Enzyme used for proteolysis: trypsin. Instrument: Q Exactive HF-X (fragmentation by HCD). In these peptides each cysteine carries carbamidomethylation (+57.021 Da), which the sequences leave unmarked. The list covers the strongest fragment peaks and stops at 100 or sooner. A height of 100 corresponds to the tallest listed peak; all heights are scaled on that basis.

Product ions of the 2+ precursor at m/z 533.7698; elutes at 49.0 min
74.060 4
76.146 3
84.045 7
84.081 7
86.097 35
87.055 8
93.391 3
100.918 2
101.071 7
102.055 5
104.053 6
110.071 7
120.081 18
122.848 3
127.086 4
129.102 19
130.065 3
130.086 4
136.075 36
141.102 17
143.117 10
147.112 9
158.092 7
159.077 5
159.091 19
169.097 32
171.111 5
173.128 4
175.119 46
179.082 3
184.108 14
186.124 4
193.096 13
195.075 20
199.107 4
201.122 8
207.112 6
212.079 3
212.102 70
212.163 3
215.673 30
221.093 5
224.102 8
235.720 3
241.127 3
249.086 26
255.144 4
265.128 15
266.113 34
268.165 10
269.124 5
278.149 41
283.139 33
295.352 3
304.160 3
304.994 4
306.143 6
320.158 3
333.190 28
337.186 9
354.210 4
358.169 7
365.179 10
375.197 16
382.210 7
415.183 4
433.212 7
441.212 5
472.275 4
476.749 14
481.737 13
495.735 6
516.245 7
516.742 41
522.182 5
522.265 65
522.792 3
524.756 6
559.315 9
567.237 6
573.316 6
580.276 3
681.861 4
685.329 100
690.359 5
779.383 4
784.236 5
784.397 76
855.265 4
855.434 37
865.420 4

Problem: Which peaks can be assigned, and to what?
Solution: {"y1": 175.119, "y2": 304.160, "y3": 375.197, "y4": 522.265, "y5": 685.329, "y6": 784.397, "y7": 855.434, "y8^2+": 476.749, "b2": 212.102, "b3": 283.139, "b4": 382.210, "y1-NH3": 158.092, "y3-NH3": 358.169, "b2-NH3": 195.075, "b3-H2O": 265.128, "b3-NH3": 266.113, "b4-NH3": 365.179, "a1": 87.055, "a2": 184.108, "a3": 255.144, "a4": 354.210, "int. PA-CO": 141.102, "int. AV-CO": 143.117, "int. PA": 169.097, "int. AV": 171.111, "int. PAV": 268.165, "E-H2O immonium": 84.045, "E immonium": 102.055, "F immonium": 120.081, "Y immonium": 136.075}

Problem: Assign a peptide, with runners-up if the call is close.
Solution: NPAVYFAER
Posterior probability: 99%

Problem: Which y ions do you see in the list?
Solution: y1, y2, y3, y4, y5, y6, y7 and y8.